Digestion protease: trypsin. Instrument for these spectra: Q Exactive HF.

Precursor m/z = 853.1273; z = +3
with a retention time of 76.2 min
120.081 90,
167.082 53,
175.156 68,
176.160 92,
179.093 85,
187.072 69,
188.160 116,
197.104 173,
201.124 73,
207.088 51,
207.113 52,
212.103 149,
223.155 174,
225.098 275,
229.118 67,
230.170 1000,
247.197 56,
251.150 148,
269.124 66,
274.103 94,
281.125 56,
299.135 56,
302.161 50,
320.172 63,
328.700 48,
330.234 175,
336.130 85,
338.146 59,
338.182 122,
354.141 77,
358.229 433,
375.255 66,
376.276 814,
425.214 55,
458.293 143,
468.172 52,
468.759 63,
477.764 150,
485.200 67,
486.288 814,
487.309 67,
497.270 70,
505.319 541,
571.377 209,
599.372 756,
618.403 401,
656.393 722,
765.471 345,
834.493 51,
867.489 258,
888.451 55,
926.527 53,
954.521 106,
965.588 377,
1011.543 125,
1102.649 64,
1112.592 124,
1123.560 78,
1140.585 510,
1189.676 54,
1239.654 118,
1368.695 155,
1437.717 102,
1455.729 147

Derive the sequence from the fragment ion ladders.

Since the precursor at m/z 853.1273 has charge 3+, its neutral mass is 2556.360 Da.

y series | from C-terminus | start H2O + H+ (19.018):
y1 376.276: +357.258 = K(+229.16)
y2 505.319: +129.043 = E
y3 618.403: +113.084 = L/I
y4 765.471: +147.068 = F
y6 965.588: +200.117 = a gap that could be L/I + S, or T + V
y7 1102.649: +137.061 = H
y8 1189.676: +87.027 = S
Delta mass, final y ion to intact peptide (MH+): 1367.69 = an unresolved gap

We read the b series from the N-terminus, starting from a proton (1.007):
b1 358.229: +357.222 = Q with the terminal +229.16
b2 486.288: +128.059 = Q
b3 599.372: +113.084 = L/I
b4 656.393: +57.021 = G
b6 867.489: +211.096 = a gap that could be N + P
b7 954.521: +87.032 = S
b8 1011.543: +57.022 = G
b9 1140.585: +129.042 = E
b10 1239.654: +99.069 = V
b11 1368.695: +129.041 = E
b12 1455.729: +87.034 = S

These steps get as far as (tmt)-QQLG[211.096]SGEVESH[200.117]FLEK(tmt), leaving the gaps open. L = Leu or Ile.

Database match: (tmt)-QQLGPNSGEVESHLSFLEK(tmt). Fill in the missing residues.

PN accounts for the 211.096 gap (calc. 211.096).
LS accounts for the 200.117 gap (calc. 200.116).
Its calculated mass is 2556.359 Da, and the precursor gives 2556.360.

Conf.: 99%
Fragment assignments: Imm-F at 120.08, int(GE) at 187.07, int(SH-CO) at 197.10, int(LS) at 201.12, int(SH-H2O) at 207.09, int(PN) at 212.10, int(HL-CO) at 223.16, int(SH) at 225.10, int(EV) at 229.12, cleaved tag at 230.17, int(HL) at 251.15, int(GPN) at 269.12, int(SGE) at 274.10, int(PNS-H2O) at 281.13, int(PNS) at 299.14, int(SHL-H2O) at 320.17, a1 at 330.23, int(ESH-H2O) at 336.13, int(SHL) at 338.18, int(ESH) at 354.14, b1 at 358.23, y1 at 376.28, int(SHLS) at 425.21, a2 at 458.29, int(PNSGE) at 485.20, b2 at 486.29, y2-H2O at 487.31, y2 at 505.32, a3 at 571.38, b3 at 599.37, y3 at 618.40, b4 at 656.39, y4 at 765.47, y5-H2O at 834.49, b6 at 867.49, b15-NH3++ at 888.45, a7 at 926.53, b7 at 954.52, y6 at 965.59, b8 at 1011.54, y7 at 1102.65, a9 at 1112.59, b9-NH3 at 1123.56, b9 at 1140.59, y8 at 1189.68, b10 at 1239.65, b11 at 1368.70, b12-H2O at 1437.72, b12 at 1455.73